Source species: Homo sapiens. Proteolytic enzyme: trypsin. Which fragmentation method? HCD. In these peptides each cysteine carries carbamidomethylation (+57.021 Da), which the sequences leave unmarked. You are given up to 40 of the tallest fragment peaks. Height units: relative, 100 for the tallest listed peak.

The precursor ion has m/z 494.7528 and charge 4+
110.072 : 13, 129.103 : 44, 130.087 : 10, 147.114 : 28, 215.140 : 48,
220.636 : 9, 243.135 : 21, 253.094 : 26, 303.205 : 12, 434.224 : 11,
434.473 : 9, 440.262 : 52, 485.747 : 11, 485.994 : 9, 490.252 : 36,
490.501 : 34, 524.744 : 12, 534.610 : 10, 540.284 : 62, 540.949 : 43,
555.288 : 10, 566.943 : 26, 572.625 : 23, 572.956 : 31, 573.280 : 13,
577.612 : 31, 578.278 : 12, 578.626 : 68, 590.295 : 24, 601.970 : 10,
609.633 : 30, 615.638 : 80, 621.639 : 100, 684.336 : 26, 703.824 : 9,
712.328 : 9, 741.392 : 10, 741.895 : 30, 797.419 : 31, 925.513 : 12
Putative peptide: LEDHGEKNQKLEDHGVK (high)
Modifications: none; Chemical formula: C83H134N26O30; Monoisotopic mass: 1974.9759 Da; Mass error: +3.1 ppm; Intensity explained: 67%; Cleavages seen: 12 of 16; Source protein: Ecto-ADP-ribosyltransferase 3 (ART3, Q13508); Observed mass: 1974.982 Da; Order taken from the database: G5-Q9
Ions assigned:
110.072 : 13 [H immonium], 129.103 : 44 [y1-H2O+], 130.087 : 10 [y1-NH3+], 147.114 : 28 [y1+], 215.140 : 48 [a2+],
220.636 : 9 [y4++], 243.135 : 21 [b2+], 253.094 : 26 [internal DH], 303.205 : 12 [y3+], 434.224 : 11 [y15++++],
434.473 : 9 [y15++++ 13C], 440.262 : 52 [y4+], 485.747 : 11 [none], 485.994 : 9 [none], 490.252 : 36 [precursor-H2O++++],
490.501 : 34 [precursor-NH3++++], 524.744 : 12 [none], 534.610 : 10 [none], 540.284 : 62 [y14+++], 540.949 : 43 [none],
555.288 : 10 [y5+], 566.943 : 26 [none], 572.625 : 23 [none], 572.956 : 31 [none], 573.280 : 13 [none],
577.612 : 31 [b15+++], 578.278 : 12 [none], 578.626 : 68 [y15+++], 590.295 : 24 [b10++], 601.970 : 10 [none],
609.633 : 30 [none], 615.638 : 80 [none], 621.639 : 100 [y16+++], 684.336 : 26 [y6+], 703.824 : 9 [none],
712.328 : 9 [none], 741.392 : 10 [y13++], 741.895 : 30 [none], 797.419 : 31 [y7+], 925.513 : 12 [y8+]